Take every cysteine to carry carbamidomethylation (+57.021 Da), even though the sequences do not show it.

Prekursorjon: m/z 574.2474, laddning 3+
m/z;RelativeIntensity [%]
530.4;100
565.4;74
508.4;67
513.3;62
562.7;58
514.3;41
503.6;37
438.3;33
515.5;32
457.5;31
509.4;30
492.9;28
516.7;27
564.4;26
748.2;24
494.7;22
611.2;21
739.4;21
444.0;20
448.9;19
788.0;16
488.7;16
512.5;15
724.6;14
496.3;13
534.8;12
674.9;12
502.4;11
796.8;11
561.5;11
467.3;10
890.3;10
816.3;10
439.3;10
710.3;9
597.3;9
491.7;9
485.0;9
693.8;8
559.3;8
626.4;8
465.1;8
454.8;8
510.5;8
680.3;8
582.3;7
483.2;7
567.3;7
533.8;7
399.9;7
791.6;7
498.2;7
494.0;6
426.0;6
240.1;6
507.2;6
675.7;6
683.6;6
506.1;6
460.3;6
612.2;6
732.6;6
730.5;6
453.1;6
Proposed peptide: KEDSHSNDQS(+79.97)PQIR (98%)
PTMs: phosphorylation on S10 | Elemental formula: C65H106N23O30P | Precursor mass error: -0.6 ppm | Intensity explained: 22% | Cleavages seen: 9 of 13 | Organism: Mus musculus | Neutral mass: 1719.720 Da | Residues the ladder does not order: S6-N7, P11-R14
Fragment assignments:
240.1 → b2-H2O
399.9 → b7++
457.5 → b8++
460.3 → b4
496.3 → y4-NH3
512.5 → b9-H2O++
513.3 → y4
562.7 → y9++
597.3 → b5
674.9 → y11++
680.3 → y5
683.6 → y12-H3PO4++
710.3 → y6-H3PO4
732.6 → y12++
796.8 → y13++

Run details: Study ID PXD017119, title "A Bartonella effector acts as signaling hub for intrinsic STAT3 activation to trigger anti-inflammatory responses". Organism of origin: Mus musculus. The sample: strain: JAWS II; extract: TiO2 phosphopeptide enrichment. The measurements were made on LTQ Orbitrap Elite. Fragment tolerance: 0.5 m/z.